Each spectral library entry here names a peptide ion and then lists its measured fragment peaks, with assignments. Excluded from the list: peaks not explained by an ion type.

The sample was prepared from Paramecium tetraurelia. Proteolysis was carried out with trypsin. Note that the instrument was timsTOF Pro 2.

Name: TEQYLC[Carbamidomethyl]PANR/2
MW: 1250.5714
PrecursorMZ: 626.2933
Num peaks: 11
87.055 9 N immonium
101.071 41 Q immonium
136.075 14 Y immonium
175.118 36 y1
203.102 36 a2
231.096 16 b2
359.154 19 b3
457.250 80 y4
617.277 51 y5
730.358 91 y6
893.420 100 y7
Chance of being right: 0.99

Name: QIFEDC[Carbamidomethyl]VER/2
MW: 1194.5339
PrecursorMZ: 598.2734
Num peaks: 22
84.045 7 E-H2O immonium
86.097 19 L/I immonium
101.071 12 a1
102.055 2 E immonium
120.081 53 F immonium
175.118 15 y1
214.154 50 a2
224.138 14 b2-H2O
225.121 1 b2-NH3
242.149 14 b2
249.122 7 int(FE-CO)
277.117 7 int(FE)
304.161 8 y2
371.205 2 b3-H2O
392.142 2 int(FED)
403.227 2 y3
468.693 3 y7-H2O²⁺
563.260 22 y4
678.284 50 y5
789.314 15 y6-H2O
807.326 43 y6
954.394 100 y7
Chance of being right: 0.99